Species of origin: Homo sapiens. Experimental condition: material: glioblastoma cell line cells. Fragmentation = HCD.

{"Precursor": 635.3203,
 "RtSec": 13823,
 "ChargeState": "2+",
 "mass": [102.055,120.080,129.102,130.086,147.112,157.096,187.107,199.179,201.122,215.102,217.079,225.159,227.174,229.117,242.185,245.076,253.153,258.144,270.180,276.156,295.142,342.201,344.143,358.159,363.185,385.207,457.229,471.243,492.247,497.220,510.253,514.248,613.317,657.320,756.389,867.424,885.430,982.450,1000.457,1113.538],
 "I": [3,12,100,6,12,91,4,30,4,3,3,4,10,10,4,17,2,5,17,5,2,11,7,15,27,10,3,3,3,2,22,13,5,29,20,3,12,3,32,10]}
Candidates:
1) [Carbamyl]-LLDEVFFSEK, high
Chemical formula: C59H88N12O19
Monoisotopic mass: 1268.6289 Da
Matched intensity: 88%
Bond coverage: 9 of 9
From protein: Proteasome subunit alpha type-4 (PSMA4, P25789)
Position in protein: 55-64
Taxon: Homo sapiens
Observed mass: 1268.626 Da
Stretches of unproven order: none
Peak annotations:
- a1, 129.102
- b1, 157.096
- y8, 1000.457
- y5, 657.320
- y3, 363.185
- y4, 510.253
- y6, 756.389
- b2, 270.180
- internal DE, 245.076
- internal LDE, 358.159
- b4, 514.248
- immonium F, 120.080
- y7, 885.430
- y1, 147.112
- internal LD, 229.117
- y9, 1113.538
- b3, 385.207
- internal DEV, 344.143
- y1-NH3, 130.086
- y2-H2O, 258.144
- y2, 276.156
- b5, 613.317
- internal LD-CO, 201.122
- a2, 242.185
- y8-H2O, 982.450
- y7-H2O, 867.424
- y4-H2O, 492.247
- internal LDEV, 457.229
- internal SE, 217.079
- immonium E, 102.055
- internal FF, 295.142